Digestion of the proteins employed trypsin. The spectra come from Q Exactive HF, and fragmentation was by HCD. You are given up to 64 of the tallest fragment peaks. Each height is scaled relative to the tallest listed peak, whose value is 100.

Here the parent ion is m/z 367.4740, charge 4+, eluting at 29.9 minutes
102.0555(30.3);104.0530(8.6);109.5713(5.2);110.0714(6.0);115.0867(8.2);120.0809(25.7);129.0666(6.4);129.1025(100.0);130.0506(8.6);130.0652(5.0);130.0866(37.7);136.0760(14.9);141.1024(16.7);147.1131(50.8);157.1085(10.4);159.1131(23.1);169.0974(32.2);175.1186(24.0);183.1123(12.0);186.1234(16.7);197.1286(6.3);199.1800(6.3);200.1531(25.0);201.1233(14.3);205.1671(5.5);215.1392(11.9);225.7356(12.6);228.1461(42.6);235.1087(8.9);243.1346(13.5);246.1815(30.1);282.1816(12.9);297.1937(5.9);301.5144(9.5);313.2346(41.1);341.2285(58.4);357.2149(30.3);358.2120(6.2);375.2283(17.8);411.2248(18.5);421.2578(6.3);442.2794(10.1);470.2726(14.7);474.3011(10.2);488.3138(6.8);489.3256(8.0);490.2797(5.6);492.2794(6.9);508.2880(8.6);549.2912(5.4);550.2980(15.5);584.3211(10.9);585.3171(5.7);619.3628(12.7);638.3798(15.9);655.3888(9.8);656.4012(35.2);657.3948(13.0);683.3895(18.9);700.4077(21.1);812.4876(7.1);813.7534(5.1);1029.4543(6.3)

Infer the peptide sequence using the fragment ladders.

Neutral precursor mass: 1465.867 Da, from m/z 367.4740 at charge 4+.

Reading the y ions from the C-terminus, with water plus a proton (19.018) as the start:
y1 147.1131: +128.0953 = K
y2 246.1815: +99.0684 = V
y3 375.2283: +129.0468 = E
y4 488.3138: +113.0855 = L/I
y6 656.4012: +168.0874 = a mass that would fit A + P
MH+ exceeds the last y ion by 810.47, corresponding to a stretch of undetermined residues

The b series is read from the N-terminus and starts from a proton (1.007):
b2 228.1461: +227.1388 = a mass that would fit A + R, or L/I + N, or Q + V
b3 341.2285: +113.0824 = L/I
b4 470.2726: +129.0441 = E
b5 584.3211: +114.0485 = N
b6 683.3895: +99.0684 = V

Between the cleavages of b 683.3895 and y 656.4012, by the precursor mass: 128.09 = K

That gives {227.1388}LENVK{168.0874}LEVK; these steps do not settle the rest. Mass does not tell L from I, so L stands for either.

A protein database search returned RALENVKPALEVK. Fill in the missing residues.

227.1388 = RA (calculated 227.138)
168.0874 = PA (calculated 168.090)
Its calculated mass is 1465.862 Da, and the precursor gives 1465.867.

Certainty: 0.99
Ion assignments:
147.11 → y1
246.18 → y2
375.23 → y3
488.31 → y4
656.40 → y6
442.28 → y8++
228.15 → b2
341.23 → b3
470.27 → b4
584.32 → b5
683.39 → b6
490.28 → b9++
129.10 → y1-H2O
130.09 → y1-NH3
357.21 → y3-H2O
638.38 → y6-H2O
200.15 → a2
313.23 → a3
655.39 → a6
141.10 → internal PA-CO
169.10 → internal PA
215.14 → internal LE-CO
243.13 → internal LE
282.18 → internal PAL
297.19 → internal KPA
411.22 → internal PALE
102.06 → immonium E